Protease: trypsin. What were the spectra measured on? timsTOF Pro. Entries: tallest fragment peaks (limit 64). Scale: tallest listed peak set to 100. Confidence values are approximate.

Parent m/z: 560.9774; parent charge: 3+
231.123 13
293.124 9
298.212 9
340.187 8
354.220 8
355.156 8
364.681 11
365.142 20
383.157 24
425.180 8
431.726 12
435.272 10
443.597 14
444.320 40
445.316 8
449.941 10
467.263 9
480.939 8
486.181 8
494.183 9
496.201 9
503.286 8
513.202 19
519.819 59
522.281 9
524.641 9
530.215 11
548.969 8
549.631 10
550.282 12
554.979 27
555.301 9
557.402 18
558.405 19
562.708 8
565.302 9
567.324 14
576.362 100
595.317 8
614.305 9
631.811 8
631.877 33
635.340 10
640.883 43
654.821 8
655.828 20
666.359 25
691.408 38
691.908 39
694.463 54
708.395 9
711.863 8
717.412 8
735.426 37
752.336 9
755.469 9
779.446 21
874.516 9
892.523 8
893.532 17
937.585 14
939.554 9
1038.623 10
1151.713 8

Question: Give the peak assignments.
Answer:
444.320  y4
557.402  y5
694.463  y6
937.585  y8
1038.623  y9
519.819  y9 2+
1151.713  y10
576.362  y10 2+
640.883  y11 2+
691.408  y12 2+
530.215  b5
654.821  b12 2+
631.877  y11-H2O 2+
383.157  b4-H2O
554.979  precursor-H2O 3+
555.301  precursor-NH3 3+
298.212  IAL internal
435.272  HIAL internal
691.908  y12 2+ M+1

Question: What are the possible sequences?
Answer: (pyro)-QTSTELTDKHIALLK
Match probability: 0.99